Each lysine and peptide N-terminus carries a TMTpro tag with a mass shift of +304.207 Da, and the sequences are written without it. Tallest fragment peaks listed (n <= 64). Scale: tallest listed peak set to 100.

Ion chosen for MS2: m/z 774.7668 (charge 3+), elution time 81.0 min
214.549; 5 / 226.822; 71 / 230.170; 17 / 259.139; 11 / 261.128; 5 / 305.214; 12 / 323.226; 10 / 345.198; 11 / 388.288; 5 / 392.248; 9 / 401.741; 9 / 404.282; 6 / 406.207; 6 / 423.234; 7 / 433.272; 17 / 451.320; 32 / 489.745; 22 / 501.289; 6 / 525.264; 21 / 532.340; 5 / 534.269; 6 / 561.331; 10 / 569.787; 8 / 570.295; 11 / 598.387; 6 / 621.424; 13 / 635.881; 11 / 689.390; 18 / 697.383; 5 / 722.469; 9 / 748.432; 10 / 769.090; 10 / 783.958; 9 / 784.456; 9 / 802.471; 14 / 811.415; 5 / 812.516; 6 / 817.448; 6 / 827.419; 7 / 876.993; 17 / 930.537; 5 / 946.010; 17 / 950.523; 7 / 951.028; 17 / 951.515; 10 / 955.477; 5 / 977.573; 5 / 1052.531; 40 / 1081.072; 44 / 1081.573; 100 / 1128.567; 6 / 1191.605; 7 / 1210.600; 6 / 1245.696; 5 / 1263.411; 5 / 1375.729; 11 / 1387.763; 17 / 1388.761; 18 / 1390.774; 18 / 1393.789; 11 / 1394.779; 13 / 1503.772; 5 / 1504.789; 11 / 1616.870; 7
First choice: QQQIQALRPQAWFFTR
Match probability: 99%
Mods: only the fixed ones | Molecular formula: C101[13C]7H165N29[15N]2O26 | Monoisotopic mass: 2321.2718 Da | Precursor mass error: +2.9 ppm | Intensity explained: 30% | Cleavages seen: 11 of 15 | Taxon: Bdellovibrio bacteriovorus | Measured neutral mass: 2321.279 Da | Order not shown by the fragments: A6-R8, F14-R16
What each peak is: y_2-NH3 (259.14), cleaved tag (305.21), y_3-NH3 (406.21), y_3 (423.23), b_1 (433.27), b_2 (561.33), b_8++ (635.88), b_3 (689.39), b_10++ (748.43), precursor-NH3+++ (769.09), b_11++ (783.96), b_4-H2O (784.46), b_4 (802.47), y_13++ (817.45), y_6 (827.42), b_12++ (876.99), b_5 (930.54), b_13++ (950.52), y_7 (955.48), y_8 (1052.53), y_9-NH3 (1191.61), y_11-NH3 (1375.73), y_12-NH3 (1503.77), y_13-NH3 (1616.87)

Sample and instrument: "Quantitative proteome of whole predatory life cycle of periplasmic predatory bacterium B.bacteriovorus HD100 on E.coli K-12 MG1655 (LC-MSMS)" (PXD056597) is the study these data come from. This sample is of Bdellovibrio bacteriovorus HD100 origin. Conditions of this sample: strain: HD100 and K-12 MG1655; material: cell pellet; genotype: wild type; medium: Ca/HEPES buffer. Enzymatic digestion was performed using trypsin. Analysis was carried out on Orbitrap Fusion Lumos.